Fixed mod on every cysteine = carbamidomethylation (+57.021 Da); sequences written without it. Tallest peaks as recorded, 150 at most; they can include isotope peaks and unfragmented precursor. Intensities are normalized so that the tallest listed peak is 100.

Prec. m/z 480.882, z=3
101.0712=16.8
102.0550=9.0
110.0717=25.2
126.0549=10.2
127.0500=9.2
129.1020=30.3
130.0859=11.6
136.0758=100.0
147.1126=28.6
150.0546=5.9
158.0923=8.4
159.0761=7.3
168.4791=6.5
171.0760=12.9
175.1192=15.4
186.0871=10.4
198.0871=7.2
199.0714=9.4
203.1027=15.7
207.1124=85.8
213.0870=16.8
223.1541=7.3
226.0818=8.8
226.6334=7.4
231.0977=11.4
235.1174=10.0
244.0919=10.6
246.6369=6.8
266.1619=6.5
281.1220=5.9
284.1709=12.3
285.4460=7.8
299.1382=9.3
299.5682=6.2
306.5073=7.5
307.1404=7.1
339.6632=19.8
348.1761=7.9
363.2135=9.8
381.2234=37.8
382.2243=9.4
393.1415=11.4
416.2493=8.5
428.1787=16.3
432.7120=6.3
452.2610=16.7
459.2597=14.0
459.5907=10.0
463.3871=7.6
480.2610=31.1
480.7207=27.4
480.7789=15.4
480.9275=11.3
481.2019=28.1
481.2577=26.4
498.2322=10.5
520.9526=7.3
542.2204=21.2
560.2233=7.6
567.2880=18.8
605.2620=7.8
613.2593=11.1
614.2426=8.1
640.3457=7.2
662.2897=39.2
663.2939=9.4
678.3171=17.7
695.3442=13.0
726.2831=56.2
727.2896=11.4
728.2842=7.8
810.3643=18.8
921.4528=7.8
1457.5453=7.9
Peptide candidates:
1. QSTENADQDAPHK	99%
Modified residues: none
Formula: C57H89N19O25
Matched intensity: 36%
Bond coverage: 9 of 12
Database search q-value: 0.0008
Protein's organism: Mus musculus
Peak labels: y1 147.1126, y2 284.1709, y3 381.2234, y4 452.2610, y4 2+ 226.6334, y5 567.2880, y6 695.3442, y6 2+ 348.1761, y7 810.3643, y9 2+ 498.2322, b5 560.2233, y1-H2O 129.1020, y1-NH3 130.0859, y2-H2O 266.1619, y3-H2O 363.2135, y6-NH3 678.3171, y6-NH3 2+ 339.6632, b2-H2O 198.0871, b2-NH3 199.0714, b3-H2O 299.1382, b4-H2O 428.1787, b5-H2O 542.2204, b6-H2O 613.2593, b6-NH3 614.2426, a1 101.0712, imm(E) 102.0550, imm(H) 110.0717, y3 isotope 382.2243

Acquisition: Biological source: Mus musculus. Sample details: strain: E14 mouse embryonic stem cells; material: cell lysate; genotype: stable expression of human PADI4; extract: cyclic peptide pull-down. The protease used was trypsin. Setup: Q Exactive, HCD.